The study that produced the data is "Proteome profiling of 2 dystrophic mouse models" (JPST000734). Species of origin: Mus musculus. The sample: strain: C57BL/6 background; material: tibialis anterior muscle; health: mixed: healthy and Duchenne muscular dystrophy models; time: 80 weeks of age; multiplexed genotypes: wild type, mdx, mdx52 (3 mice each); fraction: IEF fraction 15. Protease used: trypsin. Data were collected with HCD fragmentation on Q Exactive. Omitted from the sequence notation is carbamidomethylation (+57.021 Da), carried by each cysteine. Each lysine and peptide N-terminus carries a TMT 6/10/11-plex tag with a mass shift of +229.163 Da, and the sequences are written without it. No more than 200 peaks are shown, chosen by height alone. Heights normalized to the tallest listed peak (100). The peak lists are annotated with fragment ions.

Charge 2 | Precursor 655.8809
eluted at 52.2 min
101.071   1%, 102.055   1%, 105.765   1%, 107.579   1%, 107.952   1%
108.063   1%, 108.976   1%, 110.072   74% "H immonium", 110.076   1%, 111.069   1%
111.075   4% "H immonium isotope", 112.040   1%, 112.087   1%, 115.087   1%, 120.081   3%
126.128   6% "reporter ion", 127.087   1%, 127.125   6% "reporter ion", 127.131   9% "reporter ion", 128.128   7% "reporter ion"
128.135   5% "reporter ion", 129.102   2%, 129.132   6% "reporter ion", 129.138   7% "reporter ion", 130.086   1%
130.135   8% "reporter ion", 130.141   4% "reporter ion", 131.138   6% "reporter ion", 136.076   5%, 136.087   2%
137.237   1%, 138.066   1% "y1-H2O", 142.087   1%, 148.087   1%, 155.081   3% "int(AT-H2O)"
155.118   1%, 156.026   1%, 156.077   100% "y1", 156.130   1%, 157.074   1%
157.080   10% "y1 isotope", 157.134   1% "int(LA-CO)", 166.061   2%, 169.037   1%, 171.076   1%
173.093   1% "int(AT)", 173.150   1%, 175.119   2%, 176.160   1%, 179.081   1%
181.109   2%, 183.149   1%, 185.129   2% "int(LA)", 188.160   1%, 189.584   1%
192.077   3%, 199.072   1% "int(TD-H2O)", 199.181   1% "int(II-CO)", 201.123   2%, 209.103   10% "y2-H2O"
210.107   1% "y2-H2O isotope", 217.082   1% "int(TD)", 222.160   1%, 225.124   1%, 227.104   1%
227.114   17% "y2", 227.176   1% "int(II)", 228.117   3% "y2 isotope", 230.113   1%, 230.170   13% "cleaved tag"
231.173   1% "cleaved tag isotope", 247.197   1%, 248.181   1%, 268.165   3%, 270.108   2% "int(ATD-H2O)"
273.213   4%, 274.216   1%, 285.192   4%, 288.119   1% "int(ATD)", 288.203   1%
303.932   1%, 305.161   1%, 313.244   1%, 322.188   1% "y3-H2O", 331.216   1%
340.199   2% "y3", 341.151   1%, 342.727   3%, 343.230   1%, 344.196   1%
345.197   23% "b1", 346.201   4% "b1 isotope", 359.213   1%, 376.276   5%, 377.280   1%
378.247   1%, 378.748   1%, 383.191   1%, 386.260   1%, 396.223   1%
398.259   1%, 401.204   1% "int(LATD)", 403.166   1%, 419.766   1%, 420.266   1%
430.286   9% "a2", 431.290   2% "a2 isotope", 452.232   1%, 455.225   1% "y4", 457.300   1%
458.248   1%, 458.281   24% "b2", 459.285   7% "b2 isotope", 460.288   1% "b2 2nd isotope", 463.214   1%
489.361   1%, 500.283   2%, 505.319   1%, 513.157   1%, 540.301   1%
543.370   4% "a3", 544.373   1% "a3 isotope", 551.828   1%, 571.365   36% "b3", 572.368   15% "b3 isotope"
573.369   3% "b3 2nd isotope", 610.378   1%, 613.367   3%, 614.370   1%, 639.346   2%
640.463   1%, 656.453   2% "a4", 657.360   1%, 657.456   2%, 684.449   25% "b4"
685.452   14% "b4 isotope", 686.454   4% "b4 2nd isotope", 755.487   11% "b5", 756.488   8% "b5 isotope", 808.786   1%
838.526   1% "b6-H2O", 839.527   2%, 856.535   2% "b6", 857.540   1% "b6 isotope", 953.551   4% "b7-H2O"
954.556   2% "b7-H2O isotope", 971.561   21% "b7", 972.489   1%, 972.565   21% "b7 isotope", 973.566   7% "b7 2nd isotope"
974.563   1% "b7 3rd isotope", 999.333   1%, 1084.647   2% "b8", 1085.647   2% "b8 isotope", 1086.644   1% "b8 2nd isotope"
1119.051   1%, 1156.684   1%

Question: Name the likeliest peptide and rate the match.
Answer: DIILATDLAH (confidence 0.99)

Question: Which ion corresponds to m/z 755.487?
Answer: The ion at m/z 755.487 is b5, corresponding to the first 5 residues (DIILA), charge 1+.

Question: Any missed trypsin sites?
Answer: Missed cleavages: none.

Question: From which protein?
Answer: cGMP-dependent 3',5'-cyclic phosphodiesterase (Pde2a, Q922S4), residues 762 to 771 (not unique: other genes encoding it, 1).

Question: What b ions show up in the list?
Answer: b1, b2, b3, b4, b5, b6, b7 and b8.